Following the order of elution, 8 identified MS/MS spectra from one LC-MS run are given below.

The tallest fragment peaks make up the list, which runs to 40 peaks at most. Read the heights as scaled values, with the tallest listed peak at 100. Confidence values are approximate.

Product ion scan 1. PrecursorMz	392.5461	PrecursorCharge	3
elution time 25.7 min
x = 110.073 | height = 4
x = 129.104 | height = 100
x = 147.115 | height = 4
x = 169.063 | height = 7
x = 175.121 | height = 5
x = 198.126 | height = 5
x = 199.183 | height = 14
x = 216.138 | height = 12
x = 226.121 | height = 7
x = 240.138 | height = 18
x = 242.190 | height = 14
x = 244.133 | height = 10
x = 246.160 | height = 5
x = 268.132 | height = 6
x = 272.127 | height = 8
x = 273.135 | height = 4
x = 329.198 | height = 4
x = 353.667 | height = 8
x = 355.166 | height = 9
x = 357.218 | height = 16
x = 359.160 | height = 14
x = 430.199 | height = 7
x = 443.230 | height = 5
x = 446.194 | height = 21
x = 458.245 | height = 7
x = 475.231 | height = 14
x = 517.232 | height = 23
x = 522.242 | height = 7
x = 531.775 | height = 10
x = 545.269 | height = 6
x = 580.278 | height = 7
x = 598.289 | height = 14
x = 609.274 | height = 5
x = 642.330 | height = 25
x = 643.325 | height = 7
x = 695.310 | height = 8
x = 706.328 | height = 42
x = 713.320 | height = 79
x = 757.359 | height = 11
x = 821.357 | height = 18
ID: ILKDPSEM[Oxidation]AR
Conf.: confident
Ion assignments: [(175.121, "y1"), (246.160, "y2"), (522.242, "y4"), (609.274, "y5"), (706.328, "y6"), (353.667, "y6²⁺"), (821.357, "y7"), (475.231, "y8²⁺"), (531.775, "y9²⁺"), (329.198, "y3-CH4SO"), (458.245, "y4-CH4SO"), (642.330, "y6-CH4SO"), (757.359, "y7-CH4SO"), (443.230, "y8-CH4SO²⁺"), (199.183, "a2"), (357.218, "int(LKD)")]

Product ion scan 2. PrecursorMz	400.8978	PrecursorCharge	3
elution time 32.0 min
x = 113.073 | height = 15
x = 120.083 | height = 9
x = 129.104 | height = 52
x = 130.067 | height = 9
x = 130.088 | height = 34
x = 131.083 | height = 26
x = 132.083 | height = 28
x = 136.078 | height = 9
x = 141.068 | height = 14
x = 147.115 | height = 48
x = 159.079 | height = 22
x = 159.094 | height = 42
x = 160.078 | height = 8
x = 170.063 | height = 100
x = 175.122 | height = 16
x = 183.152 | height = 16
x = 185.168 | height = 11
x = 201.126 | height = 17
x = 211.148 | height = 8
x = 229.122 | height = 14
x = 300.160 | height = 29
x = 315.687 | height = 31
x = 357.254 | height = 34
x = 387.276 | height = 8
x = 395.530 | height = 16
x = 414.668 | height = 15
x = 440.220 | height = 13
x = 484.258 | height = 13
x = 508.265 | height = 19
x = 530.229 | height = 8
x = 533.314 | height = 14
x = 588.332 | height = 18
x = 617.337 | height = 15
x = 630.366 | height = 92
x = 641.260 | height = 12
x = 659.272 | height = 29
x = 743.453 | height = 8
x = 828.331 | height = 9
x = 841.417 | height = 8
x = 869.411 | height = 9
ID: GTADLLPGNSKK
Conf.: probable
Ion assignments: [(147.115, "y1"), (533.314, "y5"), (630.366, "y6"), (315.687, "y6²⁺"), (743.453, "y7"), (159.079, "b2"), (129.104, "y1-H2O"), (130.088, "y1-NH3"), (141.068, "b2-H2O"), (440.220, "b5-H2O"), (131.083, "a2"), (300.160, "int(ADL)"), (484.258, "int(PGNSK)")]

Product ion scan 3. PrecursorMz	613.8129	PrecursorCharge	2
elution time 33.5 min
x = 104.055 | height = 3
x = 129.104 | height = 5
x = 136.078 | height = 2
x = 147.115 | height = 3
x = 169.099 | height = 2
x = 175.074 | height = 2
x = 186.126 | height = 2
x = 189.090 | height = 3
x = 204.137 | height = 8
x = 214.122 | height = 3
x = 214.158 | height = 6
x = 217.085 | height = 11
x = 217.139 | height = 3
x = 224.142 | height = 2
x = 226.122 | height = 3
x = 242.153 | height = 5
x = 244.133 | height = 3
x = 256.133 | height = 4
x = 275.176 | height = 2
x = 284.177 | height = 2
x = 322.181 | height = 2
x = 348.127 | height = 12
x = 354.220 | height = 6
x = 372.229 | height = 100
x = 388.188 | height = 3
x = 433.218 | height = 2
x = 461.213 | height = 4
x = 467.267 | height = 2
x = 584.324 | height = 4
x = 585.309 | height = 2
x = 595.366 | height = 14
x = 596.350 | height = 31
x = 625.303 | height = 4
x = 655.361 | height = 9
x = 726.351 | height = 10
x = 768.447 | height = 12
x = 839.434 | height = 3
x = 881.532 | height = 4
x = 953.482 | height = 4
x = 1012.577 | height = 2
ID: SSVNITGYNSGK
Conf.: probable
Ion assignments: [(147.115, "y1"), (204.137, "y2"), (625.303, "y6"), (726.351, "y7"), (839.434, "y8"), (953.482, "y9"), (175.074, "b2"), (388.188, "b4"), (129.104, "y1-H2O"), (186.126, "y2-H2O"), (256.133, "b3-H2O"), (136.078, "Imm-Y")]

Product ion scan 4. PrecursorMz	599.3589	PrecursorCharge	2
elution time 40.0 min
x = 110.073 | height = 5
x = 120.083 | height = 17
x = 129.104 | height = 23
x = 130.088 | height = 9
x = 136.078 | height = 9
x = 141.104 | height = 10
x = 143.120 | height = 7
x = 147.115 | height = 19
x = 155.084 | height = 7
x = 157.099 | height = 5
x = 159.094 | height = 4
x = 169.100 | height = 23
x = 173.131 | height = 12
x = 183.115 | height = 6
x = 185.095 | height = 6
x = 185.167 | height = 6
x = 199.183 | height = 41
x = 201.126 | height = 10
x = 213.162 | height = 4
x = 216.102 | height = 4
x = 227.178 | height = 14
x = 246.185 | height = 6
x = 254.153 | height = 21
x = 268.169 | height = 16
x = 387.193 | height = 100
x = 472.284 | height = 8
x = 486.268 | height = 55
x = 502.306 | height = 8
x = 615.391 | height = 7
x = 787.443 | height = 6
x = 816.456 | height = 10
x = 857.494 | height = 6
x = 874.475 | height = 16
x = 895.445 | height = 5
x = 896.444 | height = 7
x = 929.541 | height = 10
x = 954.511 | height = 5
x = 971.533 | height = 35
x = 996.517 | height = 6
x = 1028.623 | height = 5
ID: LLNNQINQLK
Conf.: confident
Ion assignments: [(147.115, "y1"), (502.306, "y4"), (615.391, "y5"), (857.494, "y7"), (971.533, "y8"), (486.268, "y8²⁺"), (227.178, "b2"), (129.104, "y1-H2O"), (130.088, "y1-NH3"), (954.511, "y8-NH3"), (199.183, "a2")]

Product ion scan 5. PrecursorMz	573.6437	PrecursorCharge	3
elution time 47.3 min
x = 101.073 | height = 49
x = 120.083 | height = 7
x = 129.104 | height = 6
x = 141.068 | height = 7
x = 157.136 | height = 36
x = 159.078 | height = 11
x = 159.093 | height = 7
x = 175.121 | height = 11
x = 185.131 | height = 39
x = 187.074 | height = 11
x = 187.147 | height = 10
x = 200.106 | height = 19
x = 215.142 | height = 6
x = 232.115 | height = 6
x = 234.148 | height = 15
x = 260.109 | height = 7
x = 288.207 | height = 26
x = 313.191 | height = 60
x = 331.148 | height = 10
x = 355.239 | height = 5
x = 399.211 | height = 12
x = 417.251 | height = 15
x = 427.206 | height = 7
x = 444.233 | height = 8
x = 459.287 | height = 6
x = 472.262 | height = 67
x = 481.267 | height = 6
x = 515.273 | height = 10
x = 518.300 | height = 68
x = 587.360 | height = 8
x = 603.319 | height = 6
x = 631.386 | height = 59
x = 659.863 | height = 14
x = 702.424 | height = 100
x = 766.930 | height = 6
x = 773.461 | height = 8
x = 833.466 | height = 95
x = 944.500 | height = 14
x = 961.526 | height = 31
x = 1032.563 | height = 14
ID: GETLINQPFKELDSK
Conf.: probable
Ion assignments: [(234.148, "y2"), (603.319, "y10²⁺"), (659.863, "y11²⁺"), (766.930, "y13²⁺"), (187.074, "b2"), (129.104, "y1-H2O"), (159.078, "a2"), (101.073, "Imm-Q"), (120.083, "Imm-F")]

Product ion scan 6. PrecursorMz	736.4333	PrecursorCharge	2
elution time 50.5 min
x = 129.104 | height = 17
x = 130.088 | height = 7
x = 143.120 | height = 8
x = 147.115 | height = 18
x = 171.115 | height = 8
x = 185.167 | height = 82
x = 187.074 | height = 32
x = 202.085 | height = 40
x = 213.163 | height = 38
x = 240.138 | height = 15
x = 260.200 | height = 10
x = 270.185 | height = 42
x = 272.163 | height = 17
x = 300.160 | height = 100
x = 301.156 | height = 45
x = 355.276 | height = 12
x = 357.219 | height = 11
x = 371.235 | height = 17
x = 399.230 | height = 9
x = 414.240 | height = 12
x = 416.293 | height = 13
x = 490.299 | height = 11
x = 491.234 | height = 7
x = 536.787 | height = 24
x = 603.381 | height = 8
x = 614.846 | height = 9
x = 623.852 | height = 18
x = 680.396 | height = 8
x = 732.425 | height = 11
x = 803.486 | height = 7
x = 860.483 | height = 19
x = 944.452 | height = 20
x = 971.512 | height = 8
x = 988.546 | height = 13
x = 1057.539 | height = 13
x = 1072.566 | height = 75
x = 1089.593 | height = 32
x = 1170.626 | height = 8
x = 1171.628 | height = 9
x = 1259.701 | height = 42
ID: IVGLTQQELTELK
Conf.: confident
Ion assignments: [(147.115, "y1"), (260.200, "y2"), (490.299, "y4"), (603.381, "y5"), (732.425, "y6"), (860.483, "y7"), (988.546, "y8"), (1089.593, "y9"), (1259.701, "y11"), (213.163, "b2"), (270.185, "b3"), (129.104, "y1-H2O"), (130.088, "y1-NH3"), (371.235, "y3-H2O"), (971.512, "y8-NH3"), (1072.566, "y9-NH3"), (536.787, "y9-NH3²⁺"), (185.167, "a2"), (143.120, "int(GL-CO)"), (171.115, "int(GL)"), (272.163, "int(GLT)")]
Probable second peptide in the scan: SNVLIYSDTSLMK, charge 2, m/z 735.89; its peaks: b2 202.085, b3 301.156, b4 414.240, y8 944.452, y9 1057.539, y10 1170.626

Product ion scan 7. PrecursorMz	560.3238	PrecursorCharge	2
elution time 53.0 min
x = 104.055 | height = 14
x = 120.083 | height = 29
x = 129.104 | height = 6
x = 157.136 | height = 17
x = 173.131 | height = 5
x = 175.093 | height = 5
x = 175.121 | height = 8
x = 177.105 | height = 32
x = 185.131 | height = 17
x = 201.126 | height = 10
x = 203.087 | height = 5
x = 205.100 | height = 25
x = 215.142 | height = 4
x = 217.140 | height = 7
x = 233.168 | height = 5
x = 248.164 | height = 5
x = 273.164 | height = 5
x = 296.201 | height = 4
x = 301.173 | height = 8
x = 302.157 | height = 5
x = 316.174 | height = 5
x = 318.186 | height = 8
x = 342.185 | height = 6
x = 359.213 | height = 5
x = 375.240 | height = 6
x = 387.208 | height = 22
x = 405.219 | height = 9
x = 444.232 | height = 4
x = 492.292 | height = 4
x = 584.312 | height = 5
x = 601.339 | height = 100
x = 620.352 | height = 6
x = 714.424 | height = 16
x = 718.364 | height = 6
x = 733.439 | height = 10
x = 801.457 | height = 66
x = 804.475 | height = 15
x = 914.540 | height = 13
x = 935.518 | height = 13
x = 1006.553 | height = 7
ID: LAMALQMITK
Conf.: confident
Ion assignments: [(248.164, "y2"), (492.292, "y4"), (620.352, "y5"), (733.439, "y6"), (804.475, "y7"), (935.518, "y8"), (1006.553, "y9"), (185.131, "b2"), (316.174, "b3"), (387.208, "b4"), (129.104, "y1-H2O"), (157.136, "a2"), (444.232, "int(MALQ)"), (104.055, "Imm-M")]
Probable second peptide in the scan: GFISLPEVTR, charge 2, m/z 559.81; its peaks: y1 175.121, b2 205.100, b3 318.186, y3 375.240, b4 405.219, y5 601.339, y6 714.424, y7 801.457, y8 914.540

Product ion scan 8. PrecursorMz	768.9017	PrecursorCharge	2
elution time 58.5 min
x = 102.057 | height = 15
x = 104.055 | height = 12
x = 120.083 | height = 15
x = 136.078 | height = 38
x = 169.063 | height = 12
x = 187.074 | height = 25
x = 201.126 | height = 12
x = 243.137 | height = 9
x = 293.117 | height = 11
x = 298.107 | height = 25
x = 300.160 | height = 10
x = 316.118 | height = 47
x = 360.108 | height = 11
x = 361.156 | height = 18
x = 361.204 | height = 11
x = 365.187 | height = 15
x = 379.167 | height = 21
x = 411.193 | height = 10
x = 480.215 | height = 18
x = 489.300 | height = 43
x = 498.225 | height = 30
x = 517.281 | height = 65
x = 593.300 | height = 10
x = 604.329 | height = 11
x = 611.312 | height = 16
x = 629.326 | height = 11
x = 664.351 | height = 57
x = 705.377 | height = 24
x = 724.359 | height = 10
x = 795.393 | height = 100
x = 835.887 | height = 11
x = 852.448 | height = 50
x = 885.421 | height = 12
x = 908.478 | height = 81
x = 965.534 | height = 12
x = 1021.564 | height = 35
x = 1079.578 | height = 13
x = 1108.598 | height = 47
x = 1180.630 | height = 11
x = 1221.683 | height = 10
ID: EGELSLIMFPSGTR
Conf.: confident
Ion assignments: [(517.281, "y5"), (664.351, "y6"), (795.393, "y7"), (908.478, "y8"), (1021.564, "y9"), (1108.598, "y10"), (1221.683, "y11"), (187.074, "b2"), (316.118, "b3"), (629.326, "b6"), (169.063, "b2-H2O"), (298.107, "b3-H2O"), (411.193, "b4-H2O"), (498.225, "b5-H2O"), (611.312, "b6-H2O"), (102.057, "a1"), (201.126, "int(LS)"), (243.137, "int(EL)"), (300.160, "int(GEL)"), (104.055, "Imm-M"), (120.083, "Imm-F")]

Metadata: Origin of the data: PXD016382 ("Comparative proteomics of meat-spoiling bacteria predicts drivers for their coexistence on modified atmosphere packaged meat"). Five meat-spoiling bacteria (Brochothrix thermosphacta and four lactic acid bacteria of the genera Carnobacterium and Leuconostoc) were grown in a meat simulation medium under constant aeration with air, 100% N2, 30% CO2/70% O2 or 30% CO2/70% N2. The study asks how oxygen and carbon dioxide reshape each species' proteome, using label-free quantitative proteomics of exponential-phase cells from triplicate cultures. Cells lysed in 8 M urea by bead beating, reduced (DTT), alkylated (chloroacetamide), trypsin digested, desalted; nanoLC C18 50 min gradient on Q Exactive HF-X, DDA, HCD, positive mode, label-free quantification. The sample: material: bacterial cells; medium: meat simulation medium; time: exponential growth phase. Enzyme used for proteolysis: trypsin. Note that the data were acquired on Q Exactive HF-X with HCD fragmentation.